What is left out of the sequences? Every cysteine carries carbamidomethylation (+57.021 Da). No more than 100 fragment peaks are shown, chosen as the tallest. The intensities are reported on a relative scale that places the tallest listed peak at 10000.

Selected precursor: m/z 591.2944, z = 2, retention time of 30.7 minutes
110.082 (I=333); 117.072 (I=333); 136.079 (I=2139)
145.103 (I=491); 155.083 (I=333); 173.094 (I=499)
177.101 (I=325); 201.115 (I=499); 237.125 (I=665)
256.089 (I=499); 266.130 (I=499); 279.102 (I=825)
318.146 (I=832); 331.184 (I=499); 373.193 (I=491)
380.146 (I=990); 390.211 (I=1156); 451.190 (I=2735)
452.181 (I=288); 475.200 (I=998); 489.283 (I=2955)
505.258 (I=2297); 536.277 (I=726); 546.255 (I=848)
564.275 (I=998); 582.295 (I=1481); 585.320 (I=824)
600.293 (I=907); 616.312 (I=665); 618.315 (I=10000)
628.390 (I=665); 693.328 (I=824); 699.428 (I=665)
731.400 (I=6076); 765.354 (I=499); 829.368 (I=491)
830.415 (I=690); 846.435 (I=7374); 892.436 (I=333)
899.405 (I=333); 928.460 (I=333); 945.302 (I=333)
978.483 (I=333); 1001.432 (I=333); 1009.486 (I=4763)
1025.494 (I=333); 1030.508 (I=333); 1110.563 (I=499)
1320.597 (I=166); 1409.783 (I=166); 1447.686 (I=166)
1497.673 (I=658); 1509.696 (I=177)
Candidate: ATYDIEVNTR (confidence 99%)
Elemental formula: C50H80N14O19; Calculated mass: 1180.5724 Da; Error: +1.5 ppm; Explained intensity: 77%; Backbone bonds with an ion: 7 of 9; Order not fixed by the main ion series: N8-R10
Annotated peaks: imm(Y) 136.079 | b2-H2O 155.083 | b2 173.094 | internal YD 279.102 | b3-H2O 318.146 | y3-NH3 373.193 | internal TYD 380.146 | y3 390.211 | b4 451.190 | y4 489.283 | y8(2+) 505.258 | a5 536.277 | b5-H2O 546.255 | b5 564.275 | p-H2O(2+) 582.295 | y5 618.315 | b6 693.328 | y6 731.400 | y7 846.435 | y8 1009.486 | y9 1110.563

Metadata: Digestion was done with trypsin.